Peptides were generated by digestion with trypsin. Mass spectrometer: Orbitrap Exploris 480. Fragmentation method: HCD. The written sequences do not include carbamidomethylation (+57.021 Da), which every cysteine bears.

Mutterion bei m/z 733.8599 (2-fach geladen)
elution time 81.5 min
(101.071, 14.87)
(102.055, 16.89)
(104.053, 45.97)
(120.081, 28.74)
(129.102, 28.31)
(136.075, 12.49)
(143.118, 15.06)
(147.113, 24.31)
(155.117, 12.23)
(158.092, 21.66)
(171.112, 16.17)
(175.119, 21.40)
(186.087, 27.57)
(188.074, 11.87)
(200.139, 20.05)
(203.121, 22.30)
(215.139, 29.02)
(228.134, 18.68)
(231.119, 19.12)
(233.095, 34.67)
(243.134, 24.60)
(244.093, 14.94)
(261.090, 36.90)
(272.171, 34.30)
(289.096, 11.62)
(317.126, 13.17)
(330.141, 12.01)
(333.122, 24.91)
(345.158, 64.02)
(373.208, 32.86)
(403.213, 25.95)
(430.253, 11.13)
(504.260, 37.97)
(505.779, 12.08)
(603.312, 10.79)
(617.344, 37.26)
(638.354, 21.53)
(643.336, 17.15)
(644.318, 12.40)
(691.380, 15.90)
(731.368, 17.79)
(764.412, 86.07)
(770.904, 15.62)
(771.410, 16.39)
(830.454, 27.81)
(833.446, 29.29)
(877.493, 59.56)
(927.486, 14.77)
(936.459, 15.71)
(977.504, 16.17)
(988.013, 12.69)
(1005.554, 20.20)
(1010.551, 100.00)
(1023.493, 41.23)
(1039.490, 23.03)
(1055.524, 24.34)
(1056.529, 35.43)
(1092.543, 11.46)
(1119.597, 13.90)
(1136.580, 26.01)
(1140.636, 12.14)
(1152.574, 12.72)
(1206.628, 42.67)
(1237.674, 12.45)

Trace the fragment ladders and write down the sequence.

At charge 2+, a precursor m/z of 733.8599 gives a neutral mass of 1465.705 Da.

y ladder (C-terminus first), start = water + proton (19.018):
y1 175.119: +156.101 = R
y2 272.171: +97.052 = P
y3 403.213: +131.042 = M
y4 504.260: +101.047 = T
y5 617.344: +113.084 = L/I
y6 764.412: +147.068 = F
y7 877.493: +113.081 = L/I
y8 1005.554: +128.061 = Q
y9 1119.597: +114.043 = N
y10 1206.628: +87.031 = S
From: last y ion; to: whole peptide (MH+); difference: 260.08 = a gap that could be E + M

Combined: [260.08]SNQLFLTMPR. These steps give only the mass of each gap. Each L may be isoleucine.

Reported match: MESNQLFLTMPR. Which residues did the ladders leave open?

ME accounts for the 260.08 gap (calc. 260.083).
Whole peptide: calculated 1465.706 Da, measured 1465.705.

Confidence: secure, 99%
Fragment assignments: [(101.07, "immonium Q"), (102.06, "immonium E"), (104.05, "immonium M"), (120.08, "immonium F"), (158.09, "y1-NH3"), (175.12, "y1"), (233.10, "a2"), (261.09, "b2"), (272.17, "y2"), (330.14, "internal SNQ"), (403.21, "y3"), (504.26, "y4"), (617.34, "y5"), (764.41, "y6"), (877.49, "y7"), (1005.55, "y8"), (1119.60, "y9"), (1206.63, "y10")]
Likely co-fragmented peptide: NAM[+15.9949]LSNMACSLIK/2 at m/z 734.85, with y1 147.11, b2 186.09, b3 333.12, y6 691.38, y8 936.46, y9 1023.49, y10 1136.58